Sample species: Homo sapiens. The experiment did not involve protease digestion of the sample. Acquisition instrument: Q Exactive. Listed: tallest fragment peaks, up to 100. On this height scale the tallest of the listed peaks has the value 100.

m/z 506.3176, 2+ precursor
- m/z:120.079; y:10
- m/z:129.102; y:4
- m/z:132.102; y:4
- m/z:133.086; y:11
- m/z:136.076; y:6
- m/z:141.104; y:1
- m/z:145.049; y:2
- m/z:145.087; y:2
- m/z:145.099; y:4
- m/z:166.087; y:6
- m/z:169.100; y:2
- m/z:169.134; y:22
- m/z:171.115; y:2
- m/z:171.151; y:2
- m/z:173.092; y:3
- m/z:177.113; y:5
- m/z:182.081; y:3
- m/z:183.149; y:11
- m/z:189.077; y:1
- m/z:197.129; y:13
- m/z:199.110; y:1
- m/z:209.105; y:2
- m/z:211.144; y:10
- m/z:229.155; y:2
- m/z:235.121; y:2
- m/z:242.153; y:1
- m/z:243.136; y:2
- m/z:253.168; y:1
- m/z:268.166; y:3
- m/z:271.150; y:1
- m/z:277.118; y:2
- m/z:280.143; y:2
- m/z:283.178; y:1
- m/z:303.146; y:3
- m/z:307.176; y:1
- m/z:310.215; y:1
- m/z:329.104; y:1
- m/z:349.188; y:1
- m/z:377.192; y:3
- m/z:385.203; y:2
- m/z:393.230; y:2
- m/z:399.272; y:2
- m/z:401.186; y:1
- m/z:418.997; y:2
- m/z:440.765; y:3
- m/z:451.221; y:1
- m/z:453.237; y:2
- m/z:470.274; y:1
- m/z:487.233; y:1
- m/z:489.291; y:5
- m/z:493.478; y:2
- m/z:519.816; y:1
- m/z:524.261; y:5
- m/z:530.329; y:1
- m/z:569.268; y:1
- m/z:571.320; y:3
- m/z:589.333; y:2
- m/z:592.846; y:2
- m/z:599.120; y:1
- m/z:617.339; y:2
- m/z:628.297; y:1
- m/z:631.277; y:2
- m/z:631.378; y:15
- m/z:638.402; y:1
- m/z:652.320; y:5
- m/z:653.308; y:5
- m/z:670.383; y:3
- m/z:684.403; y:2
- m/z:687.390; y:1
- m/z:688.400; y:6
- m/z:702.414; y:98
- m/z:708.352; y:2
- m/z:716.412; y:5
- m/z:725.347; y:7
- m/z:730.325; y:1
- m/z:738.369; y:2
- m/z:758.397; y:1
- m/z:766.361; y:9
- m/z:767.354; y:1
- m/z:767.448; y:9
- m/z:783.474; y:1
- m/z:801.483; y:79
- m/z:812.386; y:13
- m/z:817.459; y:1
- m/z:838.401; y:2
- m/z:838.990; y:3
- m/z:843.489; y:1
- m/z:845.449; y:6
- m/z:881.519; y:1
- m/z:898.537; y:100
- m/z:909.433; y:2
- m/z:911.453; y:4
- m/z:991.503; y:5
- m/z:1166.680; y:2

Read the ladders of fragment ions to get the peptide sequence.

The precursor's neutral mass is 1010.621 Da, given m/z 506.3176 and charge 2+.

y-ion series, C-terminus onward, starting at 19.018 (water plus a proton):
y1 132.102: +113.084 = L/I
y? 530.329: +398.227 = a stretch of undetermined residues
y? 631.378: +101.049 = T
y? 702.414: +71.036 = A
y? 801.483: +99.069 = V
y? 898.537: +97.054 = P
End of the y ladder to MH+: 113.09 = L/I

b series, N-terminal end first, starting from the mass of a proton (1.007):
b2 211.144: +210.137 = perhaps L/I + P (order unknown)
b3 310.215: +99.071 = V
b? 638.402: +328.187 = a stretch of undetermined residues
Mass difference, last b ion to MH+ minus H2O: 355.22 = a stretch of undetermined residues

Between the cleavages of b 638.402 and y 530.329, by the precursor mass: 156.10 = R
Between the cleavages of b 638.402 and y 132.102, by the precursor mass: 242.13 = perhaps E + L/I, or K + N (order unknown)

So far the sequence reads LPVATR[242.13 Da]L, with masses in place of the unread parts. Any L could be I.

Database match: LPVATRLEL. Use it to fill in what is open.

LE accounts for the 242.13 gap (calc. 242.127).
Calculated mass 1010.612 Da; observed 1010.621 Da.

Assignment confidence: 0.99
Annotation: {"898.537": "y8", "702.414": "y6", "801.483": "y7", "169.134": "int PV-CO", "631.378": "y5", "197.129": "int PV", "183.149": "a2", "211.144": "b2", "145.099": "int AT-CO", "132.102": "y1", "173.092": "int AT", "440.765": "b8++", "268.166": "int PVA", "243.136": "y2-H2O", "684.403": "y6-H2O", "530.329": "y4", "638.402": "b6", "310.215": "b3", "783.474": "y7-H2O"}